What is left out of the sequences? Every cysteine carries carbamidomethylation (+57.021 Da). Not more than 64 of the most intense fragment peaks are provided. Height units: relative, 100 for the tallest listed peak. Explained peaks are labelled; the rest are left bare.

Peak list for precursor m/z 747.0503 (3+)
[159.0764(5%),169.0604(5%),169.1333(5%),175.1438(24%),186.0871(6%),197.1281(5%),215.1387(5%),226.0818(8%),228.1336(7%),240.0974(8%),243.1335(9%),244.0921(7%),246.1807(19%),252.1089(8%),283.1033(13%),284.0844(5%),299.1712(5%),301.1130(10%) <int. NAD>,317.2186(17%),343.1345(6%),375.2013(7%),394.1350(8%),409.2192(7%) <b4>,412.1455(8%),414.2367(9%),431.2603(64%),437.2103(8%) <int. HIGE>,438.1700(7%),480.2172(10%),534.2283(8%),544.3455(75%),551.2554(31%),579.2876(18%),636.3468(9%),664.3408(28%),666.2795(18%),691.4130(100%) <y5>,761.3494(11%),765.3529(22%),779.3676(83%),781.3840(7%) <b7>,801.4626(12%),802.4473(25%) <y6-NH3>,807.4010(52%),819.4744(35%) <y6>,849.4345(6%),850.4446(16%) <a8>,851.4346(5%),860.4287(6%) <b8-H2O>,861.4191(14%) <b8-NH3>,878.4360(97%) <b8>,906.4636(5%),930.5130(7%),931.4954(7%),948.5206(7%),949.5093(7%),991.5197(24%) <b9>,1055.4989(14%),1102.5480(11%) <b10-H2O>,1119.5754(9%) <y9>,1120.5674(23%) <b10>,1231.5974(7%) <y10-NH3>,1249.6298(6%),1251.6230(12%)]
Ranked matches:
- THIGERSPIENADQLQRFK: 90%
Theoretical neutral mass: 2238.1505 Da | Source protein: Coiled-coil domain-containing protein (A0A5K4FFF3) | Measured neutral mass: 2238.129 Da

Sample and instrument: The sample is from Schistosoma mansoni. The sample: material: male head; time: adult, 45 days after mouse infection; sex: male. Digestion: trypsin.